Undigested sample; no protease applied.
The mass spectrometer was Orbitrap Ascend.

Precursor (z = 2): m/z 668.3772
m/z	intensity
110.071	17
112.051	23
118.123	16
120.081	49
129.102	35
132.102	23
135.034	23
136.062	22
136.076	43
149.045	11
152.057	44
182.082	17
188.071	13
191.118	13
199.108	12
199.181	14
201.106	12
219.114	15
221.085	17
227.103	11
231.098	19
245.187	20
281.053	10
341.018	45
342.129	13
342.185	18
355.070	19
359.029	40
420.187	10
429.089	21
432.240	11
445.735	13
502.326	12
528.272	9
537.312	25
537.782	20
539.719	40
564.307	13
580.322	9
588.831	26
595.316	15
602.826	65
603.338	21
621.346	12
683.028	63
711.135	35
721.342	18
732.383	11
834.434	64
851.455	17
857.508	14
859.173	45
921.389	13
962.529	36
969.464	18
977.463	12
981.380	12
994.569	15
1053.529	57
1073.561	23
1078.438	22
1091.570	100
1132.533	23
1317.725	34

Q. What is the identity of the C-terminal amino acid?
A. Leucine or isoleucine, written L/I.

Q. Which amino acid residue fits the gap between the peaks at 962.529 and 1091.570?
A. Delta = 129.041; match: glutamate (E) (residue mass 129.043).

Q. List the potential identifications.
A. MPIHQNLKELL, 0.99

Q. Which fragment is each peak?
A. 1091.570 b9 | 602.826 b10^2+ | 834.434 b7 | 962.529 b8 | 132.102 y1 | 1073.561 b9-H2O | 537.782 b9-NH3^2+ | 245.187 y2 | 721.342 b6 | 342.185 b3 | 110.071 imm(H) | 994.569 y8 | 857.508 y7 | 201.106 a2 | 502.326 y4